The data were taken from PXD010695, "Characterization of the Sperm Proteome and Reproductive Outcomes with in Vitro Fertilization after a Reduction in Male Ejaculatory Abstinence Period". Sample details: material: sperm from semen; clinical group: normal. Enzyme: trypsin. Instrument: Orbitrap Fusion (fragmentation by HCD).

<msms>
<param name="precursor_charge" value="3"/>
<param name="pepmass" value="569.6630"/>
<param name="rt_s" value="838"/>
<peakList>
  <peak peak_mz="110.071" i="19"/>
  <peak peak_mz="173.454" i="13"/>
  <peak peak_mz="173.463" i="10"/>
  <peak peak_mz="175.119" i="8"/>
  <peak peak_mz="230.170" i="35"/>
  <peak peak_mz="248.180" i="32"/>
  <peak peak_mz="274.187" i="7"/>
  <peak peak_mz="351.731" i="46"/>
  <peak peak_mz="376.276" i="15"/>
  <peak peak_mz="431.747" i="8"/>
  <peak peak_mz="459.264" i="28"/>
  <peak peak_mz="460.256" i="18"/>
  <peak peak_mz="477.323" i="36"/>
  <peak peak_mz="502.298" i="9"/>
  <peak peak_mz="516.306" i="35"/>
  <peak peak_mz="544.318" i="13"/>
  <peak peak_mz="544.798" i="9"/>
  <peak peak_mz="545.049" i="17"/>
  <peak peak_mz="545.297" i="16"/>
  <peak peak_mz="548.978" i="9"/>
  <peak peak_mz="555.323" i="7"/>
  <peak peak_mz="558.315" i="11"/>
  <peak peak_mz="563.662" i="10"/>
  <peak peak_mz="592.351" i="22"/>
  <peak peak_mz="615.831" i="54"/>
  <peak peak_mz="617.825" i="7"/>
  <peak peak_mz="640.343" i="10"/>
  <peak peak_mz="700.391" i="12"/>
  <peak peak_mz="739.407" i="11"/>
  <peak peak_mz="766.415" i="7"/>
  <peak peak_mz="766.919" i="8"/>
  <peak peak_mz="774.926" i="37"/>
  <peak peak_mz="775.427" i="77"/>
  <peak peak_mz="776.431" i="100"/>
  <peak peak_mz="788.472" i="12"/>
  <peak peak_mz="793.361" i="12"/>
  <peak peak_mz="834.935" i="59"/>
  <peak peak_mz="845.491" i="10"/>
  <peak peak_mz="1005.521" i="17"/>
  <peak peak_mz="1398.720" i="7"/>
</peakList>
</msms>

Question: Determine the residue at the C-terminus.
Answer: That is lysine (K).

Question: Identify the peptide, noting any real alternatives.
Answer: (tmt)-K(tmt)DC(cam)GPVDTK(tmt)
Posterior probability: 99%

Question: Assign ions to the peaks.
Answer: 230.170 tag ion, 351.731 b2++, 376.276 y1, 431.747 b3++, 460.256 b4++, 477.323 y2, 558.315 b6++, 563.662 p-H2O+++, 592.351 y3, 615.831 b7++, 788.472 y5, 845.491 y6, 1005.521 y7

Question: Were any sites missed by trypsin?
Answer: Missed after K1; count 1.

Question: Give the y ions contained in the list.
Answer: y1, y2, y3, y5, y6 and y7.

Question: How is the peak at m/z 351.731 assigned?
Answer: What appears at m/z 351.731 is b2++, namely the first 2 residues (KD), charge 2+.